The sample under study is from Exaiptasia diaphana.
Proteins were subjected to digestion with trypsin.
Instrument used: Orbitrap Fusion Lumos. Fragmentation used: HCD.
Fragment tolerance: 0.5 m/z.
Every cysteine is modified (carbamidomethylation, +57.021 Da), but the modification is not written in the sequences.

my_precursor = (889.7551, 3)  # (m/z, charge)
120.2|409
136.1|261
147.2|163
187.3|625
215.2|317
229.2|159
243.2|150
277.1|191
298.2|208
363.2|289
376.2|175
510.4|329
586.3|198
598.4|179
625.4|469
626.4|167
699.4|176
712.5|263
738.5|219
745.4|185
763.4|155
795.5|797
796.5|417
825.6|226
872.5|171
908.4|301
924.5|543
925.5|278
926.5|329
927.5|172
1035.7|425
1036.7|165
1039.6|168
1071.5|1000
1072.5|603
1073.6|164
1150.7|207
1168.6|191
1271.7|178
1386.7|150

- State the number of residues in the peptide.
  24 residues.

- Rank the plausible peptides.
  TLSSSSEAYIEIDSLFEGIDFSEK
P(correct): 0.99
Other possibilities: -

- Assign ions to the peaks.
  147.2 y1; 363.2 y3; 510.4 y4; 625.4 y5; 738.5 y6; 795.5 y7; 924.5 y8; 1071.5 y9; 1271.7 y11; 1386.7 y12; 215.2 b2; 763.4 b8; 926.5 b9; 1039.6 b10; 1168.6 b11; 872.5 b16++; 745.4 b8-H2O; 908.4 b9-H2O; 1150.7 b11-H2O; 187.3 a2; 120.2 imm. F; 136.1 imm. Y; 626.4 y5 13C; 796.5 y7 13C; 925.5 y8 13C; 927.5 b9 13C; 1072.5 y9 13C

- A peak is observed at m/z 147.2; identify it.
  m/z 147.2 is y1: the last residue (K), charge 1+.

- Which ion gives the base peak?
  m/z: 1071.5 | Ion: y9 | Description: the last 9 residues (FEGIDFSEK), charge 1+